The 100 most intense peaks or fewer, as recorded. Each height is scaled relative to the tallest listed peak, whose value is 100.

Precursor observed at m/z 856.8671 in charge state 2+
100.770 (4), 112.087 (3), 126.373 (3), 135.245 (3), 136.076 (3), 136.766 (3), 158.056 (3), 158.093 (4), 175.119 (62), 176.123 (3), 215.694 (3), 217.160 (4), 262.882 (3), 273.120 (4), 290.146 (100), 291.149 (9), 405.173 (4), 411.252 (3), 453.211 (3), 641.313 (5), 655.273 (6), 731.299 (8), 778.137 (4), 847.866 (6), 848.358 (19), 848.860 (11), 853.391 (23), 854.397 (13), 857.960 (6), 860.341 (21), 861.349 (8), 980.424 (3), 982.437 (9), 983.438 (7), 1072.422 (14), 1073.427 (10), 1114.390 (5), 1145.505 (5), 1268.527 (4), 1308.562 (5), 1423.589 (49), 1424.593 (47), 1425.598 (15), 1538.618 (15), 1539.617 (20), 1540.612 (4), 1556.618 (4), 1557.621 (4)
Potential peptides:
#1 GGQGQGRPDEYYDDR [0.99]
PTMs: none | Formula: C70H101N23O28 | Error: +0.6 ppm | Explained intensity: 89% | Backbone bonds with an ion: 7 of 14 | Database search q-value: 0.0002 | Protein: FHA domain-containing protein FhaA (fhaA, P71590) | Protein positions: 164-178 | Protein's organism: Mycobacterium tuberculosis | Neutral mass: 1711.720 Da | Order not shown by the fragments: G1-R7, P8-D9
Explained peaks: 175.119: y1, 290.146: y2, 405.173: y3, 731.299: y5, 860.341: y6, 1072.422: y8, 641.313: b7, 853.391: b9, 982.437: b10, 1145.505: b11, 1308.562: b12, 1423.589: b13, 1538.618: b14, 158.093: y1-NH3, 273.120: y2-NH3, 1268.527: y10-NH3, 847.866: prec-H2O^2+, 848.358: prec-NH3^2+, 112.087: imm. R-NH3, 136.076: imm. Y, 176.123: y1 isotope, 291.149: y2 isotope, 848.860: prec-NH3^2+ isotope, 854.397: b9 isotope, 861.349: y6 isotope, 983.438: b10 isotope, 1073.427: y8 isotope, 1424.593: b13 isotope, 1425.598: b13 2nd isotope, 1539.617: b14 isotope, 1540.612: b14 2nd isotope

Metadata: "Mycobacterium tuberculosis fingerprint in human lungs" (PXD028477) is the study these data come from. Species in the dataset: Homo sapiens and Mycobacterium tuberculosis H37Rv. Protease: trypsin. The peptides were measured on Q Exactive HF-X.